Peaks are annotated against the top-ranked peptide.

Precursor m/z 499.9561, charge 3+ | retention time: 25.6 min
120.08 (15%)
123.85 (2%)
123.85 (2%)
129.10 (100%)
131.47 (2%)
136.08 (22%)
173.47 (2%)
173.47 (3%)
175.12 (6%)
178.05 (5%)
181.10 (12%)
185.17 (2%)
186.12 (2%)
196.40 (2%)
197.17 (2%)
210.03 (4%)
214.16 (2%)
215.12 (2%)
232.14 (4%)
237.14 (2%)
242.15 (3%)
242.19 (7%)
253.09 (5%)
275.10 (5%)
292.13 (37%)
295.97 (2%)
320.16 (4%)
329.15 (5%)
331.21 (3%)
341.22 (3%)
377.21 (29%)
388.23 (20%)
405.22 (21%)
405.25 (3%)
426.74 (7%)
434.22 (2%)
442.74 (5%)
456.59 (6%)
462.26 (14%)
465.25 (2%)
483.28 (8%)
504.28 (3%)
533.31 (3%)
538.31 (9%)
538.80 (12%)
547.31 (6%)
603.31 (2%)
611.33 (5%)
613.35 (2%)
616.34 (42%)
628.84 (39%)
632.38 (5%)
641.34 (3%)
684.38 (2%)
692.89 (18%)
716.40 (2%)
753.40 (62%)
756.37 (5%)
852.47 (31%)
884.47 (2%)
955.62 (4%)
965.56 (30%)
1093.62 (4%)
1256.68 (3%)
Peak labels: 175.12 [y1 +R], 232.14 [y2 +G], 331.21 [y3 +V], 388.23 [y4 +G], 616.34 [y6 +DL], 753.40 [y7 +H], 377.21 [y7++], 852.47 [y8 +V], 426.74 [y8++], 965.56 [y9 +L], 483.28 [y9++], 1093.62 [y10 +Q], 547.31 [y10++], 1256.68 [y11 +Y], 628.84 [y11++], 692.89 [y12++ +K], 462.26 [y12+++], 242.19 [b2 +IK], 405.25 [b3 +Y], 533.31 [b4 +Q], 215.12 [y2-NH3], 538.31 [y10-H2O++], 538.80 [y10-NH3++], 684.38 [y12-NH3++], 214.16 [internal QL-CO], 237.14 [internal VH], 242.15 [internal QL], 253.09 [internal HD], 292.13 [internal YQ], 341.22 [internal QLV], 405.22 [internal YQL], 465.25 [internal LVHD], 504.28 [internal YQLV], 136.08 [immonium Y]
Potential peptides:
1) IKYQLVHDLGVGR [0.99]
PTMs: none
Molecular formula: C68H112N20O18
Calculated monoisotopic mass: 1496.8463 Da
Error: +0.1 ppm
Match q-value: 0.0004

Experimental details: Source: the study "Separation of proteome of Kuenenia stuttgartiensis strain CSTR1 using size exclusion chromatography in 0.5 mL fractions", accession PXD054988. This sample is of Candidatus Kuenenia stuttgartensis origin. Sample conditions: run type: fraction series; strain: CSTR1; material: cell extract; extract: size exclusion fraction F18 (0.5 mL); fraction: F18. Proteolysis was carried out with trypsin. Spectra were acquired by HCD fragmentation; the instrument was Orbitrap Fusion.